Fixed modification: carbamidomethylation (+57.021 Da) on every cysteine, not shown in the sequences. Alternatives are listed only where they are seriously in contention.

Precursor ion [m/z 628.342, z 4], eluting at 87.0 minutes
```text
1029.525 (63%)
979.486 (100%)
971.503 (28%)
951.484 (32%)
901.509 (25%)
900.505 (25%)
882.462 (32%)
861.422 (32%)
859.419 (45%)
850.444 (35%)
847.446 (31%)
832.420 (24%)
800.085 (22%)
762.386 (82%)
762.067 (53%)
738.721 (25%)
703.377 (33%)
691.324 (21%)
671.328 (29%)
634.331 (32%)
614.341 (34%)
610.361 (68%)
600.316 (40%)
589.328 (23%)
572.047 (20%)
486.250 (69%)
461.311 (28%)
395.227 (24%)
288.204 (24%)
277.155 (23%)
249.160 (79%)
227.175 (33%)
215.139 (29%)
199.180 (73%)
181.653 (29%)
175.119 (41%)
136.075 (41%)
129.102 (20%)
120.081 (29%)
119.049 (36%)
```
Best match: LLAALQHAGVTVHLDPDEADLRR
How sure: strong
Chemical formula: C109H180N34O34 | Matched intensity: 26% | Bond coverage: 6 of 22
Assigned peaks: y1 = 175.12; a2 = 199.18; b2 = 227.18; y8++ = 486.25; y10++ = 600.32; y17+++ = 634.33; y21+++ = 762.07; y16++ = 882.46; y8 = 971.50

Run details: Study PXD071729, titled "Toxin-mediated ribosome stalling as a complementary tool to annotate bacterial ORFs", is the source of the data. This sample is of Mycobacterium tuberculosis H37Rv origin. The proteins underwent trypsin digestion. The measurements were made on Orbitrap Eclipse.